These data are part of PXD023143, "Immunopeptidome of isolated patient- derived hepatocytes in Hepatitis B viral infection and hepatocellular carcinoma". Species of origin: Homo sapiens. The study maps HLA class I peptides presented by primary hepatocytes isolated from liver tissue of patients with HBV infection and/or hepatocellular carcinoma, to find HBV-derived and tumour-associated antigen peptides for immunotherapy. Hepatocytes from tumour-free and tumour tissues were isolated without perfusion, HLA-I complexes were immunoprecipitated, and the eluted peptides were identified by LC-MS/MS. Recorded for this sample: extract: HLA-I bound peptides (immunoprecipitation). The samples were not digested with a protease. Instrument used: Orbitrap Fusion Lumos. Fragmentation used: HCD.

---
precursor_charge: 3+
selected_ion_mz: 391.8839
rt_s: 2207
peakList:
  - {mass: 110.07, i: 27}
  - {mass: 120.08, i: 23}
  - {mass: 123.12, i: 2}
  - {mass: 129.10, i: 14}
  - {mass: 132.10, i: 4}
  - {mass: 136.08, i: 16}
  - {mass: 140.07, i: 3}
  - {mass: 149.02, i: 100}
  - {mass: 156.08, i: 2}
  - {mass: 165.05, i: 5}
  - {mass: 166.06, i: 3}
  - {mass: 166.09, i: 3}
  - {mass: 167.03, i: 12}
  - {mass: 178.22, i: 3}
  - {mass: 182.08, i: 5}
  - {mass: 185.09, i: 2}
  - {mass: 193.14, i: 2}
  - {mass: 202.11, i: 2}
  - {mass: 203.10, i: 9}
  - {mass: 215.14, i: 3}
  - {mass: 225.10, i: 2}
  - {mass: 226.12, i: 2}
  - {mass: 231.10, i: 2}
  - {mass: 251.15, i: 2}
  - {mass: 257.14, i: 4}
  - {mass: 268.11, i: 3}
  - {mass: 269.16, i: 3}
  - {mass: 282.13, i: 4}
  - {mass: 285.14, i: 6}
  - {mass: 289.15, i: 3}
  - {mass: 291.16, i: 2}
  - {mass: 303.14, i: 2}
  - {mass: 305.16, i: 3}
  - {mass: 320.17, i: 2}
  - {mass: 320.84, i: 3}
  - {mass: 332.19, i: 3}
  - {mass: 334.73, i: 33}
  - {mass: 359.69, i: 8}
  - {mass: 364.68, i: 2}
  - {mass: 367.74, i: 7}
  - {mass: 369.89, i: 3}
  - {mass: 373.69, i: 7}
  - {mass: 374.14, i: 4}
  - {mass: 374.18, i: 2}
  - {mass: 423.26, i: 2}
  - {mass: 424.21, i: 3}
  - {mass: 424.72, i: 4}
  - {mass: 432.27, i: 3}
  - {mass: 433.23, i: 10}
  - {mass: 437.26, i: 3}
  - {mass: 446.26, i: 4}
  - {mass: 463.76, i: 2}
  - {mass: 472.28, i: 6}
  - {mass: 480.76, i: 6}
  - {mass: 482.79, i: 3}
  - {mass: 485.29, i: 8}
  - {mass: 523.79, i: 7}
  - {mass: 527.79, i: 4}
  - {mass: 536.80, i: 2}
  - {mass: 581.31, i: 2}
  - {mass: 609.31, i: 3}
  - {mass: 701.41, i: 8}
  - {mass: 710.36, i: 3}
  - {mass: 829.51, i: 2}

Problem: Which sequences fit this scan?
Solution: TENKLRLHY
Est. probability: 0.99
Runners-up: nothing close

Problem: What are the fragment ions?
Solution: 110.07 imm H, 136.08 imm Y, 182.08 y1, 203.10 a2, 231.10 b2, 463.76 y7-NH3++, 472.28 y7++, 527.79 y8-H2O++, 536.80 y8++, 701.41 y5, 829.51 y6

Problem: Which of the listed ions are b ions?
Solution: b2.